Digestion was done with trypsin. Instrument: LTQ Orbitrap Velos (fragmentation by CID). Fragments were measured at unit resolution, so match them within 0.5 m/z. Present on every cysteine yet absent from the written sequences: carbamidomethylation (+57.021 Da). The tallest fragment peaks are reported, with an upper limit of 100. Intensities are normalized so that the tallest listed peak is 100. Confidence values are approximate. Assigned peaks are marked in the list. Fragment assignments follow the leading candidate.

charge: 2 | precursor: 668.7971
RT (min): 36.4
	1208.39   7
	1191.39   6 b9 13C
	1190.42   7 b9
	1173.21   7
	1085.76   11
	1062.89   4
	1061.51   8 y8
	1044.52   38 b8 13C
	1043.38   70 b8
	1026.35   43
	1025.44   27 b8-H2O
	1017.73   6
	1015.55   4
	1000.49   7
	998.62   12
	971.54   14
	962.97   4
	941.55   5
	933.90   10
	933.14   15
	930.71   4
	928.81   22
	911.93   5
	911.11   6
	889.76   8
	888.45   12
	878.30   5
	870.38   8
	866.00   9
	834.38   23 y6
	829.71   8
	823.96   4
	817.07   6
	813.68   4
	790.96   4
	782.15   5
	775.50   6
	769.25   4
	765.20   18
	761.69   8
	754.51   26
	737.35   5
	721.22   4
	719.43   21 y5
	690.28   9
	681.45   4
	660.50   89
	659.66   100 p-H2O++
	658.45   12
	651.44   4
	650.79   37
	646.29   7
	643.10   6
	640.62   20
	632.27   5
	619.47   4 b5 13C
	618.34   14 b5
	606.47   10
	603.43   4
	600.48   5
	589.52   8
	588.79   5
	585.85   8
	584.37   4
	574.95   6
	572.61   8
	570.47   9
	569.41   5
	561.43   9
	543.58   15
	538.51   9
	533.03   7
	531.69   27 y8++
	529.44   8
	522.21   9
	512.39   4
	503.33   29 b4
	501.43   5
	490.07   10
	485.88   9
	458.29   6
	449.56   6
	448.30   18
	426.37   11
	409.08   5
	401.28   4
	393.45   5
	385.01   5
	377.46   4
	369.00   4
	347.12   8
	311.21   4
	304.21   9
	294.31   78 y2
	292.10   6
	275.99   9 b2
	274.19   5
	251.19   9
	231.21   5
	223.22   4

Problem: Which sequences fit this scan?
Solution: CDKVDFYDFK (0.99)

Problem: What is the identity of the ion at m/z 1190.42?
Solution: m/z 1190.42 is labelled b9, which refers to the first 9 residues (CDKVDFYDF), charge 1+.

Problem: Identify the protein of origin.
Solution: Regulatory P domain-containing protein (BN1708_008585, A0A0G4N6K5), residues 93 to 102; number of other genes with the same peptide: 1.

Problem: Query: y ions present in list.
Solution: y2, y5, y6 and y8.

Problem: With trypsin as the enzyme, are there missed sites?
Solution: The missed-cleavage count is 1, with no cut after K3.